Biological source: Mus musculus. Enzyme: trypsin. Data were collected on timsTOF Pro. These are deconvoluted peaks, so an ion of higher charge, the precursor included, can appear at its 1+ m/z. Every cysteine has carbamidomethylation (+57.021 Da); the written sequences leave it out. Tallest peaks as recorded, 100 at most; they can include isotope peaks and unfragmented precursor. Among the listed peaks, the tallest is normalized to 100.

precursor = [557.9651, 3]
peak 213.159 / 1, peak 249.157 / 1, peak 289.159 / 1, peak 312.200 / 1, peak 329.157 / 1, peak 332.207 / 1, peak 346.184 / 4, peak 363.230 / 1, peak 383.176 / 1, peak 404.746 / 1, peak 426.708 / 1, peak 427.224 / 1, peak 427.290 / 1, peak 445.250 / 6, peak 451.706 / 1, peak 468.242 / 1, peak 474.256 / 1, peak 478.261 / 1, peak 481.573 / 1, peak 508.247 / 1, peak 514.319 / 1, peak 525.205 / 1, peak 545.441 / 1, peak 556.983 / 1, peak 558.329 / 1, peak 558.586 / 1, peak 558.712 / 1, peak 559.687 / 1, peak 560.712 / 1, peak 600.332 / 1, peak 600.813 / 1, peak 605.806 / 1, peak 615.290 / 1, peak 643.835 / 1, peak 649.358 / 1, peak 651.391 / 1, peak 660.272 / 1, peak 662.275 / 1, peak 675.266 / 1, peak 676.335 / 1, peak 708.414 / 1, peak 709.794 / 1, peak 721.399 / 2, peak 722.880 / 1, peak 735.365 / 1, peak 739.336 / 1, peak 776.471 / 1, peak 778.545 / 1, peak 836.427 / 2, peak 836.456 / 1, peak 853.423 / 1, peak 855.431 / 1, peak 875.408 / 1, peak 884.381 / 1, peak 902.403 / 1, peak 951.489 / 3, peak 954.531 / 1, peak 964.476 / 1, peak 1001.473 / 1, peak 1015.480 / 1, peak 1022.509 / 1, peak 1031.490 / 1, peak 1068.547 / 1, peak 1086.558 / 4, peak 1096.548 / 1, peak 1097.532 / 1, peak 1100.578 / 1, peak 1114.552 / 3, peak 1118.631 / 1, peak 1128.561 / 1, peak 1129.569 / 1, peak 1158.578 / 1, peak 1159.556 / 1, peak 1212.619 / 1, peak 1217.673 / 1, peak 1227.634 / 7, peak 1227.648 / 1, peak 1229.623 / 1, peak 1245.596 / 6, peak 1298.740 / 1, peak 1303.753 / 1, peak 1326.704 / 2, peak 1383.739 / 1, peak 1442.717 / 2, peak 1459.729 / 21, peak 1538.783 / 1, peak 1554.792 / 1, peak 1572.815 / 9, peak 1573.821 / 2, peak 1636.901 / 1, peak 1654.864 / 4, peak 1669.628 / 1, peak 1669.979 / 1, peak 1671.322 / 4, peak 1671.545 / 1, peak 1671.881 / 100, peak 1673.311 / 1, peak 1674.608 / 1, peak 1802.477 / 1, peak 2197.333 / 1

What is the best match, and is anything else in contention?
VLK[hydroxyisobutyryl]SHGQDYLVGNR
Confidence: 90%
Runners-up: nothing close

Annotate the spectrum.
y2 289.159, y3 346.184, y4 445.250, y6 721.399, y7 836.427, y8 964.476, y11 1245.596, y12 1459.729, y13 1572.815, b2 213.159, b3 427.290, b4 514.319, b7 836.456, b8 951.489, b9 1114.552, b10 1227.634, b11 1326.704, y3-NH3 329.157, y13-H2O 1554.792, b9-H2O 1096.548, b9-NH3 1097.532, b10-NH3^2 605.806, a9 1086.558, precursor 1671.881, y13 M+1 1573.821

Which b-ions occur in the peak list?
b2, b3, b4, b7, b8, b9, b10 and b11.